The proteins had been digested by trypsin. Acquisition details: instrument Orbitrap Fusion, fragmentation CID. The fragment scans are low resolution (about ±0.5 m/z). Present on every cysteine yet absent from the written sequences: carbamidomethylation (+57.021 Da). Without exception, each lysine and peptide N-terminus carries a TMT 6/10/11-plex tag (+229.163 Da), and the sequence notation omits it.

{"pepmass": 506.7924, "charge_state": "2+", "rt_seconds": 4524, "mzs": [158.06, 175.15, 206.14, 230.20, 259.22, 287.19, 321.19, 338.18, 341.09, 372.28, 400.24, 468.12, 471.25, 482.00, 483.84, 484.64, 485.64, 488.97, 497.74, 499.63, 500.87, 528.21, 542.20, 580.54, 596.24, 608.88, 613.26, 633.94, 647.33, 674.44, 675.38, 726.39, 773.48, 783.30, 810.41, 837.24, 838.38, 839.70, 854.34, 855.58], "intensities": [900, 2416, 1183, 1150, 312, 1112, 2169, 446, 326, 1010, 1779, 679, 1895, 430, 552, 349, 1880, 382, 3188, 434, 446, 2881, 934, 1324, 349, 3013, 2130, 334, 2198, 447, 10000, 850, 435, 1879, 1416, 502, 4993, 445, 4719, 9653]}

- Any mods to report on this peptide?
  Modifications to report: none.

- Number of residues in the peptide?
  It contains 7 residues.

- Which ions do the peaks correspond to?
  y1 +R at 175.15, y2 +Y at 338.18, y4 +GF at 542.20, y5 +A at 613.26, y6 +I at 726.39, b1 +G at 287.19, b2 +I at 400.24, b3 +A at 471.25, b4 +G at 528.21, b5 +F at 675.38, b6 +Y at 838.38, y1-NH3 at 158.06, y2-NH3 at 321.19, y3-NH3 at 468.12, y5-NH3 at 596.24, a1 at 259.22, a2 at 372.28, a5 at 647.33, a6 at 810.41, p-H2O^2+ at 497.74

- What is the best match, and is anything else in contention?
  1. GIAGFYR (confidence 99%)

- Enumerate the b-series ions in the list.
  b1, b2, b3, b4, b5 and b6.

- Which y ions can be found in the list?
  y1, y2, y4, y5 and y6.

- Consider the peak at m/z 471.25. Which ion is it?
  Identity of m/z 471.25: b3 - the first 3 residues (GIA), charge 1+.

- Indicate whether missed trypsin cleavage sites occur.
  Zero missed sites.